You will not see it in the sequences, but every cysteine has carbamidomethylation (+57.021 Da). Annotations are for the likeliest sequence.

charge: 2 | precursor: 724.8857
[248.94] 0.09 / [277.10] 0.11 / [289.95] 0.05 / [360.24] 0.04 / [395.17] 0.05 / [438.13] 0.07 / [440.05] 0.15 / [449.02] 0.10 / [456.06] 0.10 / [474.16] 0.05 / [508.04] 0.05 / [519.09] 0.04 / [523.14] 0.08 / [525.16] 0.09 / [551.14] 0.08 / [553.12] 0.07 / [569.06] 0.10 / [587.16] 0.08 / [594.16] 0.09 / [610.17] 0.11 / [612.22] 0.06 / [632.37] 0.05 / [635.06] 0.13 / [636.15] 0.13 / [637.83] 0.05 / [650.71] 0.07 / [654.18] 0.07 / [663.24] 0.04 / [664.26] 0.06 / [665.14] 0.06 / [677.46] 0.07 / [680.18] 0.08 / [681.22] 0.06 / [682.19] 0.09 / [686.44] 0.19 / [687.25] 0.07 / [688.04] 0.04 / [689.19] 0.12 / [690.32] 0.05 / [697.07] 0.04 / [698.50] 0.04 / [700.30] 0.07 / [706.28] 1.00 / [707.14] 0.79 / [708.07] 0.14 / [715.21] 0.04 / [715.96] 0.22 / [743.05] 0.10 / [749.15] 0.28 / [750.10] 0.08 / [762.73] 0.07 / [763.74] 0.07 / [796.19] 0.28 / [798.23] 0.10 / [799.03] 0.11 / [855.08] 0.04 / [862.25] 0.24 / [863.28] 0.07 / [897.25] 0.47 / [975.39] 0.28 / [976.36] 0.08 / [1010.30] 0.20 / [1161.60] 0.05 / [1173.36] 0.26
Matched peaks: y5 (449.02), b5-H2O (456.06), b5 (474.16), b6 (587.16), y7 (635.06), y13 2+ (637.83), b7-H2O (682.19), b7 (700.30), parent-H2O 2+ (715.96), y8 (749.15), y8 isotope (750.10), y9 (862.25), y9 isotope (863.28), y10 (975.39), y10 isotope (976.36)
Best match: SSISVLINGESGTGK (confidence 99%)
Formula: C60H105N17O24
Precursor error: +3.5 ppm
Matched intensity: 23%
Bond coverage: 6 of 14
Protein: DNA-binding transcriptional regulator NtrC (glnG, P0AFB9)
Location: 160-174
Protein's organism: Escherichia coli
Observed mass: 1447.757 Da

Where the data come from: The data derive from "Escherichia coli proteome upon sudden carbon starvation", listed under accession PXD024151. The biological material was derived from Escherichia coli. Enzyme used for proteolysis: trypsin. Acquired on LTQ Orbitrap Elite with CID. Fragments were measured at unit resolution, so match them within 0.5 m/z.